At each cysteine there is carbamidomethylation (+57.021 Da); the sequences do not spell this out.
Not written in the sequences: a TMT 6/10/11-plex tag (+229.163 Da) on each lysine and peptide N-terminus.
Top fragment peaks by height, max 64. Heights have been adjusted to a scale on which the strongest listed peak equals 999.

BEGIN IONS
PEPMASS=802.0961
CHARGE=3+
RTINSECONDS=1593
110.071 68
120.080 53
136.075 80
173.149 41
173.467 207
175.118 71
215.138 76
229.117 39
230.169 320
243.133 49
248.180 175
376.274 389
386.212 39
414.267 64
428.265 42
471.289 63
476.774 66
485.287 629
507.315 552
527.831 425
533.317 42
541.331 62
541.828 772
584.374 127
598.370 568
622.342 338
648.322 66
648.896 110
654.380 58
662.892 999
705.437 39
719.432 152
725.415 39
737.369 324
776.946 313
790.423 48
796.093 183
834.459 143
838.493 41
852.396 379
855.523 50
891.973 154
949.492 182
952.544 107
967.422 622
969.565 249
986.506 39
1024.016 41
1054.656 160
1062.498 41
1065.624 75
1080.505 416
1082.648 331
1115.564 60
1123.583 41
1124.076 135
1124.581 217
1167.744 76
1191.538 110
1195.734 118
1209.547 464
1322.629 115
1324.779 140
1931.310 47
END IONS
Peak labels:
mz,ion
215.138,internal-IE-CO
229.117,internal-LD
230.169,cleaved tag
243.133,internal-IE
376.274,y1
428.265,b5^2+
476.774,b6-NH3^2+
485.287,b6^2+
507.315,y2
533.317,b7-NH3^2+
541.828,b7^2+
598.370,b8^2+
622.342,y3
654.380,b9-NH3^2+
662.892,b9^2+
719.432,b10^2+
725.415,b4-NH3
737.369,y4
776.946,b11^2+
796.093,precursor-H2O^3+
834.459,b12^2+
838.493,b5-NH3
852.396,y5
855.523,b5
891.973,b13^2+
949.492,b14^2+
952.544,b6-NH3
967.422,y6
969.565,b6
1054.656,a7
1062.498,y7-H2O
1065.624,b7-NH3
1080.505,y7
1082.648,b7
1167.744,a8
1191.538,y8-H2O
1195.734,b8
1209.547,y8
1322.629,y9
1324.779,b9
Suggested sequence: IRENLNLIELDDDDMK
Match probability: 99%
PTMs: only the fixed ones; Formula: C97[13C]8H176N24[15N]2O35S; Theoretical neutral mass: 2403.2721 Da; Explained intensity: 81%; Bonds covered: 11 of 15; Organism: Chaetomium thermophilum; Observed mass: 2403.266 Da

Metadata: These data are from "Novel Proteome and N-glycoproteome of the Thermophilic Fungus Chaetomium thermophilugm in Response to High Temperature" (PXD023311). Sample organism: Thermochaetoides thermophila. Sample conditions: strain: CGMCC 3.17990; material: mycelium; medium: CCM medium; time: 3 days growth; temperature: 30, 50 and 55 °C mixed in one TMT set; fraction: 7. The digesting enzyme was trypsin. Mass spectrometer Q Exactive Plus, fragmentation HCD.